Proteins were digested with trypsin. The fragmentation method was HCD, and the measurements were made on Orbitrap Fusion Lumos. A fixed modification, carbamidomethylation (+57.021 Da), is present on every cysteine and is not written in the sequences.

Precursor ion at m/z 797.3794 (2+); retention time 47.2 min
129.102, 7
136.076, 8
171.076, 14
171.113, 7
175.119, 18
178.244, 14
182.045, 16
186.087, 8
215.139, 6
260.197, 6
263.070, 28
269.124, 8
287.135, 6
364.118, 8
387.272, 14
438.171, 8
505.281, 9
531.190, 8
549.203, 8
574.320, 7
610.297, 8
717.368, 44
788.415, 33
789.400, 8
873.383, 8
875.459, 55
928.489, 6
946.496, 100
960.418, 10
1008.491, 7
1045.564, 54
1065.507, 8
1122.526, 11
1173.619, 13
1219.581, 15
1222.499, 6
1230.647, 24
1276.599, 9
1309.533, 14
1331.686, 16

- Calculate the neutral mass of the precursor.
  Using (m/z − 1.00728) × 2, the mass is 1592.744 Da.

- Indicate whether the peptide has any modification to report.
  Yes, the following: oxidation on M2.

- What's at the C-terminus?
  Arginine (R)

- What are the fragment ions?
  y_1 +R at 175.119, y_3 +LV at 387.272, y_8 at 875.459, y_9 +A at 946.496, y_10 +V at 1045.564, y_11 +Q at 1173.619, y_12 +G at 1230.647, y_13 +T at 1331.686, b_2 +DM(+15.99) at 263.070, b_3 +T at 364.118, b_5 +GQ at 549.203, y_9-H2O at 928.489, b_5-H2O at 531.190, VA internal at 171.113, GQ internal at 186.087, TGQ-H2O internal at 269.124, TGQ internal at 287.135

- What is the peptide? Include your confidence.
  DM(+15.99)TGQVASASQDLVR [firm]